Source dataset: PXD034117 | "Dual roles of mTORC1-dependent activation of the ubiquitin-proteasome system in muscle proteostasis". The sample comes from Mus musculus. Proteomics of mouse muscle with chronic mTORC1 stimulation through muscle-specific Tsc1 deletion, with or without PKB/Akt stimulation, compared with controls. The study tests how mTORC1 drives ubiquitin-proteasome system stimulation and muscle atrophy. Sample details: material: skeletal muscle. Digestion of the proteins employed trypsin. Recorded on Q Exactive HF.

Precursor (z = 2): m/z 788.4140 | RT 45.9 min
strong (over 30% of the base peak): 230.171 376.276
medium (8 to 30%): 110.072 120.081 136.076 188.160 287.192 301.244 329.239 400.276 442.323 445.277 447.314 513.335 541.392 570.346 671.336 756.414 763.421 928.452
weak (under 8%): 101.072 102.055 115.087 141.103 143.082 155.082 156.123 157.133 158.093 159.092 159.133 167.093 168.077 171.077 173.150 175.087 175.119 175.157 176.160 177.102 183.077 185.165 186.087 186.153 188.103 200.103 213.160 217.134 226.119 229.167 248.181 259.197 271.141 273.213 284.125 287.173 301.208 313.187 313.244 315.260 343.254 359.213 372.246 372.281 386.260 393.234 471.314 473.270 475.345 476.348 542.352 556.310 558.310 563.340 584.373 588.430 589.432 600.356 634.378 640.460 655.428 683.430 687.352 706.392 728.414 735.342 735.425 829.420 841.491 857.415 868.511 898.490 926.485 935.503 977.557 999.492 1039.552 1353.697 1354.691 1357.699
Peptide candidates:
#1 (+229.16)-GWM(+15.99)DWAAHK(+229.16)	confident
PTMs: a TMT 6/10/11-plex tag on the N-terminus, oxidation on M3 and a TMT 6/10/11-plex tag on K9
Chemical formula: C67[13C]8H108N16[15N]2O17S
Mass error: +4.1 ppm
Intensity explained: 44%
Bond coverage: 6 of 8
Measured neutral mass: 1574.813 Da
Order taken from the database: M3-D4, W5-A6
Annotation:
110.07,Imm-H
159.09,Imm-W
230.17,cleaved tag
259.20,a1
287.19,b1
376.28,y1
445.28,a2
473.27,b2
513.34,y2
556.31,b3-CH4SO
584.37,y3
671.34,b4-CH4SO
756.41,p-CH4SO 2+
841.49,y5
857.42,b5-CH4SO
928.45,b6-CH4SO
999.49,b7-CH4SO
1039.55,y7-CH4SO